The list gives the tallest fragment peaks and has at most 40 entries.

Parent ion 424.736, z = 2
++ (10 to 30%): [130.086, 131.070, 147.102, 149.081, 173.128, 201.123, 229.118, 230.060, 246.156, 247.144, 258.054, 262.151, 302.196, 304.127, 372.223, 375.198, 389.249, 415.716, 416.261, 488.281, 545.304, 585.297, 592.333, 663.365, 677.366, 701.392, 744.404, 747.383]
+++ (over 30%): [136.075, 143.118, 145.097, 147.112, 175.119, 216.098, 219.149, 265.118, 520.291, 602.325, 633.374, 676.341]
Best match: FVNIAER (98%)
Calculated monoisotopic mass: 847.4552 Da
Intensity explained: 31%
Cleavages seen: 6 of 6
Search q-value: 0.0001
From protein: Lysine-specific demethylase 4A (Kdm4a, Q8BW72)
Order taken from the database: none
Explained peaks: 175.12 = y1, 375.20 = y3, 488.28 = y4, 602.33 = y5, 701.39 = y6, 247.14 = b2, 545.30 = b5, 585.30 = y5-NH3, 219.15 = a2

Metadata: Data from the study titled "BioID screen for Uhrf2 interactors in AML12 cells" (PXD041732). organism=Mus musculus. Recorded for this sample: strain: AML12; material: hepatocyte cell line cells; genotype: doxycycline-inducible Uhrf2-BioID; treatment: doxycycline + MG-132; dose: doxycycline 10 ug/ml, MG-132 5 uM; medium: DMEM, 10% FBS, 1% penicillin/streptomycin, 50 uM biotin; extract: streptavidin pull-down of biotinylated proteins. Proteolytic enzyme: trypsin. Source instrument: Q Exactive HF.